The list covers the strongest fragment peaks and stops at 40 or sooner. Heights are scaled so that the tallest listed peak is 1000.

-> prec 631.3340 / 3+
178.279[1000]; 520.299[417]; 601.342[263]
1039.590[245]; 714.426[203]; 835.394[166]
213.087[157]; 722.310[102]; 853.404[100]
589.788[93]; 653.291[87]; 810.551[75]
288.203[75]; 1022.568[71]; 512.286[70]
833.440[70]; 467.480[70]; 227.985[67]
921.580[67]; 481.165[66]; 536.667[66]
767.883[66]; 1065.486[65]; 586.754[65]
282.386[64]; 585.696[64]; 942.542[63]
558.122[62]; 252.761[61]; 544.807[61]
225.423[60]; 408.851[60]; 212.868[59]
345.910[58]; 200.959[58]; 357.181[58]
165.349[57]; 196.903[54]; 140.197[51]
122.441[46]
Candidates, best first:
1) EVHSAESLPDLLNQAIR: fairly confident
PTMs: none; Chemical formula: C81H134N24O28; Cleavages seen: 7 of 16; Protein match: Putative thiamine pyrophosphate-containing protein YdaP (ydaP, P96591); Species: Bacillus subtilis; Order taken from the database: E1-E6, S7-L8, N13-A15, I16-R17
Peak annotations:
213.09  int PD
288.20  y2
520.30  y9 2+
589.79  b11 2+
601.34  y5
653.29  b6
714.43  y6
722.31  b7-H2O
835.39  b8-H2O
853.40  b8
942.54  y8
1022.57  y9-NH3
1039.59  y9
1065.49  b10

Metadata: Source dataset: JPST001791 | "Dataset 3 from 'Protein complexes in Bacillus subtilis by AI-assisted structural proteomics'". The sample originates from Bacillus subtilis subsp. subtilis str. 168. Conditions of this sample: strain: 168; material: cells, soluble proteome; treatment: in-cell crosslinking with DSSO; extract: crosslinked peptides enriched by cation exchange and size exclusion chromatography. The digest was prepared with trypsin. The instrument used was Orbitrap Fusion Lumos.